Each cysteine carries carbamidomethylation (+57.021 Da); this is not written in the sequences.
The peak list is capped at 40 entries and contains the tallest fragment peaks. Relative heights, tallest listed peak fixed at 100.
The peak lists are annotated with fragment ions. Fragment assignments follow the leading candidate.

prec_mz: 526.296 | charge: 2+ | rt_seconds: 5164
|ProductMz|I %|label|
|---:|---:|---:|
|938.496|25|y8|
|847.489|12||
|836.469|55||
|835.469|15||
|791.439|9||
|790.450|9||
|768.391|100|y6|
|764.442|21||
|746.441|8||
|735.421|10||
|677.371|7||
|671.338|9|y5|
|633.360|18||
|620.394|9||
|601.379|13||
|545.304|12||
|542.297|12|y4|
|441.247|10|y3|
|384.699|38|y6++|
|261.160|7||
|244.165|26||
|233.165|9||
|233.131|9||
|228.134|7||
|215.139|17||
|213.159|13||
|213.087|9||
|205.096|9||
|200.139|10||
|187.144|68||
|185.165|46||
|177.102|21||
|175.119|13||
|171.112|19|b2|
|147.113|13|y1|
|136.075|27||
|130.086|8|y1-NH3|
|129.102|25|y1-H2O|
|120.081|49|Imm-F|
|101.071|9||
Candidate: LGLPETFFK
Confidence: confident
Modifications: none; Calculated mass: 1050.5750 Da; Cleavages seen: 7 of 8; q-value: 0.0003; Precursor neutral mass: 1050.577 Da; Order not fixed by the main ion series: none

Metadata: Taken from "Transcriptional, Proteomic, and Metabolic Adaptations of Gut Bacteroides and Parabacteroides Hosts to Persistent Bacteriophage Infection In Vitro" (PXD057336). The proteins had been digested by trypsin. The instrument in this experiment was Orbitrap Exploris 480; ions were fragmented by HCD.